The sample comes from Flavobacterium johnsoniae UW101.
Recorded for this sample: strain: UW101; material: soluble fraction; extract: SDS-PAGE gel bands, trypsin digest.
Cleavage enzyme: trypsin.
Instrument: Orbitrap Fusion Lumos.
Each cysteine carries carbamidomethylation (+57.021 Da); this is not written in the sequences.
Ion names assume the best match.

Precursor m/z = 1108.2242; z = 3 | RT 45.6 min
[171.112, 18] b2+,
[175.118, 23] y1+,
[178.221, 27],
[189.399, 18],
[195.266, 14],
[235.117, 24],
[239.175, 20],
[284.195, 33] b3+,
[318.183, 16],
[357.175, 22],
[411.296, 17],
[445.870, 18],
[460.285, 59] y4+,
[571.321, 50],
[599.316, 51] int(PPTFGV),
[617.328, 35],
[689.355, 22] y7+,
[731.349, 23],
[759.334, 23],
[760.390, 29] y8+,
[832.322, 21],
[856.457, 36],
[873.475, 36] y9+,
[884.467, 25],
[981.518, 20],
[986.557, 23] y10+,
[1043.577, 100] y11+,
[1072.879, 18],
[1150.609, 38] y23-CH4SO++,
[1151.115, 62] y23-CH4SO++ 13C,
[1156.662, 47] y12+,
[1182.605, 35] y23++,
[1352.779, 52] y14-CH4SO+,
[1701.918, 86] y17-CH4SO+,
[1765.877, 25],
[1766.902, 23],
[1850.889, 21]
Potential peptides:
1. IGILDASECPPTFGVPHDM[Oxidation]IIGIIAGGDTAIR: highly likely, 90%
Modifications: oxidation on M19
Theoretical neutral mass: 3321.6737 Da
Intensity explained: 59%
Bond coverage: 11 of 31
Protein: N-acetylmuramic acid 6-phosphate etherase (murQ, A5FAF8)
Protein positions: 75-106
Neutral mass: 3321.651 Da
Residues whose order the peaks leave open: I1-G2, L4-C9, P10-I20, G26-D28, T29-I31